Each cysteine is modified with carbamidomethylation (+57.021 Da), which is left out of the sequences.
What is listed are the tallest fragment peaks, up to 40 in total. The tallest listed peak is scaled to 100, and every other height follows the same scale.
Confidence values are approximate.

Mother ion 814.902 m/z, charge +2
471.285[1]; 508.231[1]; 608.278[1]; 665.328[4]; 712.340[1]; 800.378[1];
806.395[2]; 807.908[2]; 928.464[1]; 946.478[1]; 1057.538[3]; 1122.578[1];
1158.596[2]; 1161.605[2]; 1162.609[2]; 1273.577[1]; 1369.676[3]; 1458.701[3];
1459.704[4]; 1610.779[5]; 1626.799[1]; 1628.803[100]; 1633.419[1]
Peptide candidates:
#1 AVENGTLDKDDNPLK (90%)
Mods: none; Formula: C68H113N19O27; Cleavages seen: 7 of 14; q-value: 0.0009; Neutral mass: 1627.789 Da
Interpreted peaks: {"1628.803": "precursor", "1459.704": "y13 isotope", "665.328": "y12(2+)", "1458.701": "y13", "1057.538": "y9", "1158.596": "y10", "806.395": "precursor-17(2+)", "800.378": "b8", "471.285": "y4", "928.464": "b9"}

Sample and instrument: Digestion of the proteins employed trypsin. Instrument of acquisition: timsTOF Pro.